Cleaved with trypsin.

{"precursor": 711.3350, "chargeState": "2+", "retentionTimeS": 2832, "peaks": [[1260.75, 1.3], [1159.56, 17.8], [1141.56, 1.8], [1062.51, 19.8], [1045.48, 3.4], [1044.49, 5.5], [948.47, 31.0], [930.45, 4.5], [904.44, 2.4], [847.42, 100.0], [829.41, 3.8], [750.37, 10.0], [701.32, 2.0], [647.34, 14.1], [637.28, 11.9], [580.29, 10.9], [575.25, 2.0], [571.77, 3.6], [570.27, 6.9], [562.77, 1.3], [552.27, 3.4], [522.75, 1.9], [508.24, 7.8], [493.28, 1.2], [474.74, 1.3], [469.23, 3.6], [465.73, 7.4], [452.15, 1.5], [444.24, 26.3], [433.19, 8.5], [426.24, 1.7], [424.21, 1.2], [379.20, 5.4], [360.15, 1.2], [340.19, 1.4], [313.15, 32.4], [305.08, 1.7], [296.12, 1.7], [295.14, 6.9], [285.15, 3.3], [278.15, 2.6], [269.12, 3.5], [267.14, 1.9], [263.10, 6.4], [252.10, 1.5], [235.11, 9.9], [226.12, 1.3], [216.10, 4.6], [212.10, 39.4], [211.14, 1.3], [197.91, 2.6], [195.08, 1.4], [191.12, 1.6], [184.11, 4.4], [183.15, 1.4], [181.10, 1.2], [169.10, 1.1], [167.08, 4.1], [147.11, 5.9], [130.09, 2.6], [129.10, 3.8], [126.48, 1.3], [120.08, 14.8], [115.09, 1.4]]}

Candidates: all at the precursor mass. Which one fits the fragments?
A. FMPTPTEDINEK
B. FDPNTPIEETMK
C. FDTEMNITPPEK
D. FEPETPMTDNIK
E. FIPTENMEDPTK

Best fit: B
Matches (b and y ions) = 1 for A, 15 for B, 4 for C, 2 for D and 1 for E.

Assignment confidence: 0.99
Peak identities: 120.08 = immonium F, 129.10 = y1-H2O, 130.09 = y1-NH3, 147.11 = y1, 183.15 = internal PI-CO, 184.11 = internal PN-CO, 211.14 = internal PI, 212.10 = internal PN, 216.10 = internal NT, 235.11 = a2, 263.10 = b2, 278.15 = y2, 295.14 = internal PNT-H2O, 313.15 = internal PNT, 340.19 = internal PIE, 379.20 = y3, 424.21 = y7^2, 426.24 = internal NTPI, 465.73 = y8-H2O^2, 469.23 = internal PIEE, 474.74 = y8^2, 508.24 = y4, 522.75 = y9-H2O^2, 570.27 = internal PIEET, 571.77 = y10-NH3^2, 575.25 = b5, 580.29 = y10^2, 637.28 = y5, 701.32 = internal PIEETM, 750.37 = y6, 829.41 = y7-H2O, 847.42 = y7, 930.45 = y8-H2O, 948.47 = y8, 1044.49 = y9-H2O, 1045.48 = y9-NH3, 1062.51 = y9, 1141.56 = y10-H2O, 1159.56 = y10